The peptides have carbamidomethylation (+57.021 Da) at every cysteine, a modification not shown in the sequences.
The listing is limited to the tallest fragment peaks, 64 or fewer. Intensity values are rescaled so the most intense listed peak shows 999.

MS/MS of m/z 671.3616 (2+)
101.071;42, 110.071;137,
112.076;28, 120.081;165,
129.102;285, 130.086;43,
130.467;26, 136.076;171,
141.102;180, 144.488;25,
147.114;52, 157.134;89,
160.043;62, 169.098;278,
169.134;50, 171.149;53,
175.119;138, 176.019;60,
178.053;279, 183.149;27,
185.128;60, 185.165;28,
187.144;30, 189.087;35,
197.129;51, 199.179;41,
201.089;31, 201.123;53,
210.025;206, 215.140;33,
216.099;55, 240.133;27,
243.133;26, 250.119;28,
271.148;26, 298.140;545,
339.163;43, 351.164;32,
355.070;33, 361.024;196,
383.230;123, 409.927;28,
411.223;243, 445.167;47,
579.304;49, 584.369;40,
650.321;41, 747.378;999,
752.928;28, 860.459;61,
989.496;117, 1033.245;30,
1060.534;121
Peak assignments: 175.119 y1 +R, 650.321 y5, 747.378 y6 +P, 860.459 y7 +I, 989.496 y8 +E, 1060.534 y9 +A, 579.304 y10^2 +P, 185.128 b2 +LA, 157.134 a2, 240.133 internal-APA, 298.140 internal-PAE, 411.223 internal-PAEI, 101.071 imm. Q, 120.081 imm. F
Likeliest peptide: LAPAEIPFQAER [almost certain]
PTMs: none; Formula: C61H96N16O18; Monoisotopic mass: 1340.7089 Da; Bond coverage: 7 of 11; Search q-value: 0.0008; Order not shown by the fragments: L1-A2, F8-E11

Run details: Digestion of the proteins employed trypsin. Acquired on Orbitrap Fusion. Fragments with a clear isotope pattern were recalculated as singly charged ions.